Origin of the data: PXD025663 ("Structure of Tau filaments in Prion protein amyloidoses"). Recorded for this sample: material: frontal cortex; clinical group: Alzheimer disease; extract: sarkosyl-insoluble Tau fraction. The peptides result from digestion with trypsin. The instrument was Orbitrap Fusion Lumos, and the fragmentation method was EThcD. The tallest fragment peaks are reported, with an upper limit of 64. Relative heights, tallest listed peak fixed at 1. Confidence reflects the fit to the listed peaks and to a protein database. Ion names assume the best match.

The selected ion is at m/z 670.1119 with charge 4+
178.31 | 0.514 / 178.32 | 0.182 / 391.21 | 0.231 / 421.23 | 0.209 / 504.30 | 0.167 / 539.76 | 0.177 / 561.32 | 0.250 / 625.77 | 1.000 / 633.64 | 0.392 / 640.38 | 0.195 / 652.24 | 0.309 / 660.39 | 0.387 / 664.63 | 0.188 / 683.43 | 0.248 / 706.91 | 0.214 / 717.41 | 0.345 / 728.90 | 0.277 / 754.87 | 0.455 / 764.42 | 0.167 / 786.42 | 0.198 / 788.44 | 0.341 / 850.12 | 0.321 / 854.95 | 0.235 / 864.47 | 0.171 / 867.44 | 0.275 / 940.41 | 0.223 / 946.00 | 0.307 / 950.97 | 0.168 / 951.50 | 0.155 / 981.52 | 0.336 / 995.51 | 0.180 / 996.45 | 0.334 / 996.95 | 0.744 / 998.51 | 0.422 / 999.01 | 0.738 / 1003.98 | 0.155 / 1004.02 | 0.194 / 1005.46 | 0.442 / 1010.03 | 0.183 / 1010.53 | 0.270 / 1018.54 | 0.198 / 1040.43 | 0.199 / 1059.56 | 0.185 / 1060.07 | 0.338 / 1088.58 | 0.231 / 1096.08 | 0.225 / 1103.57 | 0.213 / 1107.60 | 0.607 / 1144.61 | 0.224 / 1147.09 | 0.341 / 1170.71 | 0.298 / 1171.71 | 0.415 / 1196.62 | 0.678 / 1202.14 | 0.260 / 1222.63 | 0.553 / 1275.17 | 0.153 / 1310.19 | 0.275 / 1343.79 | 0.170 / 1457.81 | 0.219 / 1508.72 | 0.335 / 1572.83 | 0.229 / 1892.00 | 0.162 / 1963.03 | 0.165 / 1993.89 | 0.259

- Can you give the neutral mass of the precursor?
  From (m/z − 1.00728) × 4 we get 2676.418 Da.

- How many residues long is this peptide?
  A total of 24 residues.

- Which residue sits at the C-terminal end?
  The residue is lysine (K).

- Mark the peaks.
  y(20)++ 1096.08; y(23)++ +MNL 1275.17; z(6) 683.43; z(10) 1170.71; z(13)++ +DNG 728.90; z(14)++ +D 786.42; z(15)++ +R 864.47; z(16)++ +Y 946.00; z(17)++ +A 981.52; z(18)++ +G 1010.03; z(19)++ +V 1059.56; z(21)++ +LG 1144.61; c(3) +KMN 391.21; c(4) +L 504.30; c(5) +G 561.32; c(6) +V 660.39; c(7) +G 717.41; c(8) +A 788.44; c(9) +Y 951.50; c(10) +R 1107.60; c(11) +D 1222.63; c(14) +DNG 1508.72; c(14)++ 754.87; c(16)++ +KP 867.44; c(18)++ +YV 998.51; c(20)++ +LP 1103.57; c(21)++ +S 1147.09; c(22)++ +V 1196.62; c(23)+++ +R 850.12; z(10)+H 1171.71; z(13)+H 1457.81; z(14)+H 1572.83; z(16)+H 1892.00; z(17)+H 1963.03; c(18)++ M+1 999.01; z(18)++ M+1 1010.53; z(19)++ M+1 1060.07

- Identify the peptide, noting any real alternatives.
  1) KMNLGVGAYRDDNGKPYVLPSVRK: 0.99

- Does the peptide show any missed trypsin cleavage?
  The number of missed sites is 3: after K1, R10 and R23.